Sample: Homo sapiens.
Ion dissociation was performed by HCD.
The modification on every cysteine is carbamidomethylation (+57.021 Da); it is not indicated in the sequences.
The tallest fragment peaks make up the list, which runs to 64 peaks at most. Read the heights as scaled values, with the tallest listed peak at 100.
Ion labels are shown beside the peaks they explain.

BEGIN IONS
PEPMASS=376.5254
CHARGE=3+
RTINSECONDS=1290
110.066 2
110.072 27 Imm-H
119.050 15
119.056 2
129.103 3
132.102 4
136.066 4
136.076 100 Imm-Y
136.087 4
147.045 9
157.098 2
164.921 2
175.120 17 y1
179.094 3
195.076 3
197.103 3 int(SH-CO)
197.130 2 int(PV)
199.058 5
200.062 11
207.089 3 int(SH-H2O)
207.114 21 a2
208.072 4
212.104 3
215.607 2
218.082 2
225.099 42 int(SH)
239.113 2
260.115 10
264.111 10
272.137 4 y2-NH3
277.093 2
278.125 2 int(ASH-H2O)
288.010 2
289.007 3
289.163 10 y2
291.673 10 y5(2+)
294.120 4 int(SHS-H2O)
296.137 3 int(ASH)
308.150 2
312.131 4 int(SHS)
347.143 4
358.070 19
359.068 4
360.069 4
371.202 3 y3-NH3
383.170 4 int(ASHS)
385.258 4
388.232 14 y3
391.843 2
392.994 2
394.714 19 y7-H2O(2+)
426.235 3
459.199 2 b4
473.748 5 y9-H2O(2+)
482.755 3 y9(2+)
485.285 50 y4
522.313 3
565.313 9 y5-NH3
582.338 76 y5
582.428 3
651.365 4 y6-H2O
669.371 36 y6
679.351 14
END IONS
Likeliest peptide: YASHSPPVNR - 0.99
Modified residues: none; Elemental formula: C49H74N16O15; Error: +2.1 ppm; Share of listed intensity explained: 73%; Source protein: AMSH-like protease (STAMBPL1, Q96FJ0); Protein's organism: Homo sapiens; Measured neutral mass: 1126.554 Da